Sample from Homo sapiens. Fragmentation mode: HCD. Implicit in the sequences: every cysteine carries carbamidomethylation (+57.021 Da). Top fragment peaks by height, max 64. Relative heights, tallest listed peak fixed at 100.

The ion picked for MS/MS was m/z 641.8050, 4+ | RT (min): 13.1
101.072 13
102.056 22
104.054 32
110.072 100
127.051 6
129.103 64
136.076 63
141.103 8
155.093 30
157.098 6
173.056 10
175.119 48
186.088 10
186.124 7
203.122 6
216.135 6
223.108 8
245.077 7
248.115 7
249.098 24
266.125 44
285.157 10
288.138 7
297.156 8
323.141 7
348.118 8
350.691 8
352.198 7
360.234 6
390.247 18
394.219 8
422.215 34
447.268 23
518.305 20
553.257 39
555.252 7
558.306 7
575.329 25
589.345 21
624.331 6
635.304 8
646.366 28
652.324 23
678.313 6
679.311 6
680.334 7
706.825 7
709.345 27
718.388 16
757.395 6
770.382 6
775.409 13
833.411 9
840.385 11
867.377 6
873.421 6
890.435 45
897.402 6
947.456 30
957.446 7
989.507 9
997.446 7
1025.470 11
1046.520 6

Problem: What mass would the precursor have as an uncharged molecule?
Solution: The m/z less the proton mass (1.00728), all multiplied by 4, is 2563.191 Da.

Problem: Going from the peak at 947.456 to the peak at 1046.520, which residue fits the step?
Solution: Delta = 99.064; match: valine (V) (residue mass 99.068).

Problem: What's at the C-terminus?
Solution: Glycine (G).

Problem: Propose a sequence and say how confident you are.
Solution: HQGVMVGMGQKDSYVGDEAQSKRG, 99%

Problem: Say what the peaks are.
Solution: 101.072 is imm. Q, 102.056 is imm. E, 104.054 is imm. M, 110.072 is imm. H, 129.103 is internal-GV-CO, 136.076 is imm. Y, 157.098 is internal-GV, 173.056 is internal-GD, 186.088 is internal-QG, 216.135 is internal-SK, 245.077 is internal-DE, 248.115 is b_2-H2O, 249.098 is b_2-NH3, 266.125 is b_2, 285.157 is internal-QGV, 288.138 is internal-GVM, 323.141 is b_3, 360.234 is y_3, 394.219 is a_4, 422.215 is b_4, 447.268 is y_4, 553.257 is b_5, 558.306 is y_5-NH3, 575.329 is y_5, 624.331 is a_6, 635.304 is b_6-NH3, 646.366 is y_6, 652.324 is b_6, 678.313 is b_13++, 709.345 is b_7, 757.395 is y_7-H2O, 770.382 is y_14++, 775.409 is y_7, 840.385 is b_8, 873.421 is y_8-NH3, 890.435 is y_8, 897.402 is b_9, 947.456 is y_9, 1025.470 is b_10, 1046.520 is y_10

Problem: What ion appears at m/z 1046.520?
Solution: Identity of m/z 1046.520: y_10 - the last 10 residues (VGDEAQSKRG), charge 1+.

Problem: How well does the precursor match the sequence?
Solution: The mass error is +0.1 ppm, as the calculated m/z is 641.8050.

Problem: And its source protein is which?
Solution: Actin, cytoplasmic 2 (ACTG1, P63261), residues 40 to 63; it is shared, with other genes numbering 5.

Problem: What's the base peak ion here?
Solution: That's imm. H at m/z 110.072, in other words the immonium ion of histidine.